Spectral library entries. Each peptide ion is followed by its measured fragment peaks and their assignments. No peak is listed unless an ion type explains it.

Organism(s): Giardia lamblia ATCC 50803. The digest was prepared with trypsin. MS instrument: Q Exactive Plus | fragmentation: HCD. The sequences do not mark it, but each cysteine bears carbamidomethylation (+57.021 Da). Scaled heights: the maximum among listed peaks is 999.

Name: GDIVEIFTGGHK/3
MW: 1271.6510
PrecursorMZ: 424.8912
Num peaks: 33
102.055 150 imm. E
110.071 198 imm. H
120.081 999 imm. F
129.102 266 y1-H2O
130.086 105 y1-NH3
145.061 184 a2
147.113 250 y1
173.056 258 b2
185.165 375 int(IV-CO)
201.123 523 int(DI-CO)
213.160 170 int(IV)
215.139 245 int(EI-CO)
229.118 517 int(DI)
243.134 83 int(EI)
252.108 56 int(GGH)
258.143 68 a3
284.171 84 y2
286.139 122 b3
323.668 70 y6++
341.191 53 y3
342.203 117 int(IVE)
353.157 55 int(TGGH)
380.210 99 y7++
398.215 218 y4
435.726 168 y8-H2O++
444.732 61 y8++
494.269 95 y9++
499.262 345 y5
628.319 53 y6-H2O
646.330 435 y6
759.413 333 y7
870.442 60 y8-H2O
888.455 220 y8
Chance of being right: 99%

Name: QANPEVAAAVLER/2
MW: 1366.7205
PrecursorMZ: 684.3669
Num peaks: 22
101.071 402 a1
102.055 235 imm. E
172.107 165 a2
175.119 406 y1
182.093 241 b2-H2O
183.077 218 b2-NH3
200.103 537 b2
242.150 124 int(VAA)
296.135 253 b3-H2O
297.117 169 b3-NH3
314.145 314 b3
326.172 119 int(PEV)
523.213 134 b5-NH3
527.799 166 y10++
587.352 136 y5
658.389 264 y6
675.364 424 parent-H2O++
729.426 595 y7
828.496 295 y8
957.540 135 y9
1054.590 999 y10
1168.635 227 y11
Chance of being right: 99%

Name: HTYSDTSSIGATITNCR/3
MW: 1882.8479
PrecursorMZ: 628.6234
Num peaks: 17
133.043 291 imm. C(cam)
136.076 865 imm. Y
175.119 400 y1
212.103 163 int(GAT-H2O)
230.113 153 int(GAT)
239.114 144 b2
431.172 130 b8-H2O++
449.192 212 y3
550.240 999 y4
604.236 190 b5
663.324 459 y5
764.372 487 y6
835.410 269 y7
861.337 559 b8-H2O
874.420 289 y8-H2O
879.346 349 b8
892.431 850 y8
Chance of being right: 99%